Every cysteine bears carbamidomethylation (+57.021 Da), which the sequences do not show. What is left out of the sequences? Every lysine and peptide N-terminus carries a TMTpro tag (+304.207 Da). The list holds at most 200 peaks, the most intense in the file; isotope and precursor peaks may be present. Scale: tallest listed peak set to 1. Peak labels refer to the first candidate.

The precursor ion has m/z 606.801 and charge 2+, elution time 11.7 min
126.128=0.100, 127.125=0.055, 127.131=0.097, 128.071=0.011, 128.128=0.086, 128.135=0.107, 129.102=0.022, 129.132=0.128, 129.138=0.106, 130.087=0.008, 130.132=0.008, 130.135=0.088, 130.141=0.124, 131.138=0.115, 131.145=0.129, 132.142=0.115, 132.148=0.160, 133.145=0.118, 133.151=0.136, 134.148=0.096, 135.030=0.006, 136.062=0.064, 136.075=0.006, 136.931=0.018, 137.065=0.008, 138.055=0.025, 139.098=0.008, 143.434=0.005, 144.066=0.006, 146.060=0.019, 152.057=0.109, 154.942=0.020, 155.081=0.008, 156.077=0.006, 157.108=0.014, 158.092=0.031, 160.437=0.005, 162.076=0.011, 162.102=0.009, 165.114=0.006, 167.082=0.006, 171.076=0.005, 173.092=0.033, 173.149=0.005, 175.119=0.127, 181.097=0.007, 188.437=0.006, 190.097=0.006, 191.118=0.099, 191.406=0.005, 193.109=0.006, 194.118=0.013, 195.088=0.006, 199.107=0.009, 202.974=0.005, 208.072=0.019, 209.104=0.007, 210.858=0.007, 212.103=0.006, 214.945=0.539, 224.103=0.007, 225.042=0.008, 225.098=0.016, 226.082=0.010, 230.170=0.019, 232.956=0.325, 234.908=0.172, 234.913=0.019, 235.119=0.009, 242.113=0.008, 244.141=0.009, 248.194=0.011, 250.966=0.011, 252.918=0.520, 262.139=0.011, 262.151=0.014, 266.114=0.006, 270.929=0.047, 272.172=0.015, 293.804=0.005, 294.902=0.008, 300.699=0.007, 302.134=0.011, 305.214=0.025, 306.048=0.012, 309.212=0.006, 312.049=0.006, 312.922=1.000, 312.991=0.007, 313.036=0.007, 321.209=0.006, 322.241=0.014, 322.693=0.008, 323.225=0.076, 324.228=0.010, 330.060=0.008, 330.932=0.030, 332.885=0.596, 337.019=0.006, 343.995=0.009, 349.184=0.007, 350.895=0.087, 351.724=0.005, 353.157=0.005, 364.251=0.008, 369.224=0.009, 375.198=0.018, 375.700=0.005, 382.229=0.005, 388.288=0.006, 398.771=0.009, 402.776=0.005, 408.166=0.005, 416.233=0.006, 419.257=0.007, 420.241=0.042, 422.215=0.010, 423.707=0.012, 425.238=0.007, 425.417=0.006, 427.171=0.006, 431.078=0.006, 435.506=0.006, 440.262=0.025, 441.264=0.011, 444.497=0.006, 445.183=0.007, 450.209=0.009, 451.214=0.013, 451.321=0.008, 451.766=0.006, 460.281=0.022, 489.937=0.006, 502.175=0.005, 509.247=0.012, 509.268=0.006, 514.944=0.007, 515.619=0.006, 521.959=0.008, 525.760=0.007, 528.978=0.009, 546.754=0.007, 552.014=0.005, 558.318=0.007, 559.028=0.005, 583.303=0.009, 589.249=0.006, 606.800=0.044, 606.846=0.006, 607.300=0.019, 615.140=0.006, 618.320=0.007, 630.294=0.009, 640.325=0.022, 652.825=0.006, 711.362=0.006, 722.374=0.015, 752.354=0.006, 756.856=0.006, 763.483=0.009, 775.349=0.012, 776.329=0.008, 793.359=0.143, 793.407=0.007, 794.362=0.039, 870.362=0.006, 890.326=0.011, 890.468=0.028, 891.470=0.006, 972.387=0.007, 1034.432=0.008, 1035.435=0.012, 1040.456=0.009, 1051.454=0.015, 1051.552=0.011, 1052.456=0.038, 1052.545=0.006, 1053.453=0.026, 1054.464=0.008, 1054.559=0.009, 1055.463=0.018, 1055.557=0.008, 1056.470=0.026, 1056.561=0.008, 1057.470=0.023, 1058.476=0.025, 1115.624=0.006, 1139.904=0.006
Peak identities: {"126.128": "tag reporter", "127.125": "tag reporter", "127.131": "tag reporter", "128.128": "tag reporter", "128.135": "tag reporter", "129.132": "tag reporter", "129.138": "tag reporter", "130.132": "tag reporter", "130.135": "tag reporter", "130.141": "tag reporter", "131.138": "tag reporter", "131.145": "tag reporter", "132.142": "tag reporter", "132.148": "tag reporter", "133.145": "tag reporter", "133.151": "tag reporter", "134.148": "tag reporter", "136.075": "immonium Y", "157.108": "y1-18", "158.092": "y1-17", "175.119": "y1", "244.141": "y2-18", "262.151": "y2", "305.214": "cleaved tag", "349.184": "y3", "420.241": "b1", "423.707": "b5-18^2", "583.303": "b2", "606.800": "precursor^2", "607.300": "precursor^2 iso1", "630.294": "y6", "640.325": "b3", "775.349": "y7-18", "776.329": "y7-17", "793.359": "y7", "794.362": "y7 iso1"}
Call: DYGHSSSR
How sure: very likely
Not ruled out: none found
Formula: C44[13C]7H78N14[15N]2O18
Theoretical neutral mass: 1211.5856 Da
Backbone bonds with an ion: 6 of 7
Protein: RNA-binding motif protein, X chromosome (Rbmx, Q9WV02)
Position in protein: 245-252
Species: Mus musculus
Residues the ladder does not order: H4-S5

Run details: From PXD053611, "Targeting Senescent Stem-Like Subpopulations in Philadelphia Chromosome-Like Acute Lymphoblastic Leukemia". Organism: Mus musculus. Conditions of this sample: run type: fraction series; material: leukemia cells from xenograft; health: CRLF2-rearranged Ph-like B-cell acute lymphoblastic leukemia; treatment: ruxolitinib in vivo; extract: TiO2 phosphopeptide enrichment; mixed channels: ruxolitinib 0, 3, 7, 28, 56 days in two xenograft models; fraction: 2. Peptides were produced with trypsin as the protease. The instrument was Q Exactive HF, and the fragmentation method was HCD.